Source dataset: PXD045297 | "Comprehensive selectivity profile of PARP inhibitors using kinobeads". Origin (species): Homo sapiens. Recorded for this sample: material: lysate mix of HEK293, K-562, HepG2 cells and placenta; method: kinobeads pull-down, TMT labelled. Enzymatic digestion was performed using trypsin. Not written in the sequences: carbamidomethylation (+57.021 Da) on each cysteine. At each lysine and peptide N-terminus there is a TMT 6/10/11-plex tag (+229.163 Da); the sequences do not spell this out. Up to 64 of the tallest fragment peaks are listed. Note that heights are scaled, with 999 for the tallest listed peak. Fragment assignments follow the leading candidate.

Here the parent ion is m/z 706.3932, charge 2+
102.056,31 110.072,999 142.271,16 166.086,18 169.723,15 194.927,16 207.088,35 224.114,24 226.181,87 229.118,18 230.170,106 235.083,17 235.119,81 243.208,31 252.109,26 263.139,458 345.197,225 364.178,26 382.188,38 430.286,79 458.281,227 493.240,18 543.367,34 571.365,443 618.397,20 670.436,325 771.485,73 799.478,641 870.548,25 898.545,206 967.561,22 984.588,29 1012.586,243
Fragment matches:
ion	m/z
imm. E	102.056
imm. H	110.072
y1	166.086
int(NH-CO)	224.114
int(VE)	229.118
whole tag	230.170
int(HP)	235.119
int(NH)	252.109
y2	263.139
b1	345.197
y3-H2O	382.188
a2	430.286
b2	458.281
a3	543.367
b3	571.365
b4	670.436
a5	771.485
b5	799.478
a6	870.548
b6	898.545
a7	984.588
b7	1012.586
Best hit: DILVEVNHPF [0.99]
Formula: C63[13C]4H103N14[15N]O18
Monoisotopic mass: 1410.7710 Da
Precursor mass error: +0.6 ppm
Share of listed intensity explained: 94%
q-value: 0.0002
Observed mass: 1410.772 Da
Specificity: one end was not made by the enzyme
Residues the ladder does not order: none